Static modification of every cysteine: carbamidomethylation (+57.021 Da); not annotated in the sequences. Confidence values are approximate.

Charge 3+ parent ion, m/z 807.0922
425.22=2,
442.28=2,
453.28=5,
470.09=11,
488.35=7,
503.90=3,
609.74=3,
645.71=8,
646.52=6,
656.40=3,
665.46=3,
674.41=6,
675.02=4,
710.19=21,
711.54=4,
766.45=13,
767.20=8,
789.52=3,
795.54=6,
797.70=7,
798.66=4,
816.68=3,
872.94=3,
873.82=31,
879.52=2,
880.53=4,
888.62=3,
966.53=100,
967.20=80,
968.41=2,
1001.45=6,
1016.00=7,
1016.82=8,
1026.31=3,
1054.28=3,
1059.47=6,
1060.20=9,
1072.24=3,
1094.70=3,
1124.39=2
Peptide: GDESVWDVLAEVITGHPVLLNR 0.99
Modified residues: none
Formula: C108H171N29O34
Calculated monoisotopic mass: 2418.2543 Da
Precursor mass error: +0.2 ppm
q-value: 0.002
Protein: DNA-directed RNA polymerase subunit gamma (rpoC1, Q55085)
Observed mass: 2418.255 Da
Order not shown by the fragments: G1-D2, E3-V5, A10-I13, T14-H16, P17-R22
Fragment assignments: 711.54 = y6; 503.90 = y9^2+; 710.19 = y13^2+; 766.45 = y14^2+; 873.82 = y16^2+; 966.53 = y17^2+; 1124.39 = y20^2+; 488.35 = b5; 789.52 = b7; 1001.45 = b9; 470.09 = b5-18; 656.40 = b6-18

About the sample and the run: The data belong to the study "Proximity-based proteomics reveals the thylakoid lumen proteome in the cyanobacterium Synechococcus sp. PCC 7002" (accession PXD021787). Organisms in this study: Synechococcus sp. and Picosynechococcus sp. PCC 7002. Sample details: strain: PCC 7002; material: cells; medium: A+ medium, 37 °C, continuous light; treatment: biotin-phenol 2.5 mM 30 min then H2O2 10 mM 1 min (APEX2 labelling); extract: streptavidin enrichment of biotinylated proteins, on-bead trypsin digest. The digestion used trypsin. Note that the instrument was Q Exactive HF-X. Fragments were measured at unit resolution, so match them within 0.5 m/z.